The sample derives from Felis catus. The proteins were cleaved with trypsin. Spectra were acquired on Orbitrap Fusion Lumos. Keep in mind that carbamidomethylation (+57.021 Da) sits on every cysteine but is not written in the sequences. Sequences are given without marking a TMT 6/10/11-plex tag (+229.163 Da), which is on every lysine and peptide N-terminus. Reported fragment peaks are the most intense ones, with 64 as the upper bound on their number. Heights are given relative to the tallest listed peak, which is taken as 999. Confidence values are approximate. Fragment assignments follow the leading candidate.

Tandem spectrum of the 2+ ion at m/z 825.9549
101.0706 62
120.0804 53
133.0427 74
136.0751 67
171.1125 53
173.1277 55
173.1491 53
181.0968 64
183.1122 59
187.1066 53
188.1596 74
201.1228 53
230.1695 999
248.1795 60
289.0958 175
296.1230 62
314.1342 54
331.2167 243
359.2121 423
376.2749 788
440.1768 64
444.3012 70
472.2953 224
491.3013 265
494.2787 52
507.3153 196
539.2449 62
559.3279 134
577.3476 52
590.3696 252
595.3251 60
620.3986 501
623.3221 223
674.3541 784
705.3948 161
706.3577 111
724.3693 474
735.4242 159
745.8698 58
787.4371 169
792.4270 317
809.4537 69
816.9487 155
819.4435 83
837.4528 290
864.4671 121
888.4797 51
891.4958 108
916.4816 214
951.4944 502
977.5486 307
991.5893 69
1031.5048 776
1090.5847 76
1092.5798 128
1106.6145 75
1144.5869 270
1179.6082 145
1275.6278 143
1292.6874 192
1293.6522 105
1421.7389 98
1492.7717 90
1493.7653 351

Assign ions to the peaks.
376.2749 y1, 507.3153 y2, 620.3986 y3, 735.4242 y4, 864.4671 y5, 977.5486 y6, 1092.5798 y7, 1179.6082 y8, 1292.6874 y9, 359.2121 b1, 472.2953 b2, 559.3279 b3, 674.3541 b4, 787.4371 b5, 916.4816 b6, 1031.5048 b7, 1144.5869 b8, 1275.6278 b9, 331.2167 a1, 444.3012 a2, 888.4797 a6, 816.9487 precursor-H2O^2, 173.1277 internal-LS-CO, 183.1122 internal-LS-H2O, 201.1228 internal-LS, 230.1695 tag ion

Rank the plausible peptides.
ELSDLEDLMK
How sure: 99%